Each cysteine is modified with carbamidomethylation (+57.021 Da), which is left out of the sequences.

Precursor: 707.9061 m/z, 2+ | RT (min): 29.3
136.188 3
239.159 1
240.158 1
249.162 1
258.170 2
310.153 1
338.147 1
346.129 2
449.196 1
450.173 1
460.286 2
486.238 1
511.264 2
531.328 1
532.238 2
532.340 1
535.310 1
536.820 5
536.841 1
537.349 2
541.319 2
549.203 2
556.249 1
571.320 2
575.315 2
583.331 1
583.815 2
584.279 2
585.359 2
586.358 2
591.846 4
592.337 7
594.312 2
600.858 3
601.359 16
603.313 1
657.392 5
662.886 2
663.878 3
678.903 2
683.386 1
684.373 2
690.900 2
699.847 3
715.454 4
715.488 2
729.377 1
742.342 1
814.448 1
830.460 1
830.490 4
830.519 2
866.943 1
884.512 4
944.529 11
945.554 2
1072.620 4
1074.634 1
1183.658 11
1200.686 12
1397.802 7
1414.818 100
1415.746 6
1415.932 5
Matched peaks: [(460.286, "y4"), (531.328, "y5"), (536.820, "y10 2+"), (591.846, "y11-H2O 2+"), (592.337, "y11-NH3 2+"), (657.392, "y12 2+"), (715.454, "y7"), (830.460, "y8"), (944.529, "y9"), (1072.620, "y10"), (1183.658, "y11-NH3"), (1200.686, "y11"), (1414.818, "precursor")]
Potential peptides: {"TLQKNDIAAAITR": "99%"}
Mods: none
Bonds covered: 8 of 12
Neutral mass: 1413.798 Da

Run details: Biological source: Arabidopsis thaliana. The study seeks proteins that interact with the kinase BSK1 in Arabidopsis. Sample details: material: seedlings; time: 10 days; extract: anti-GFP immunoprecipitation. Protein digestion was performed with trypsin. Mass spectrometer timsTOF Pro, fragmentation CID.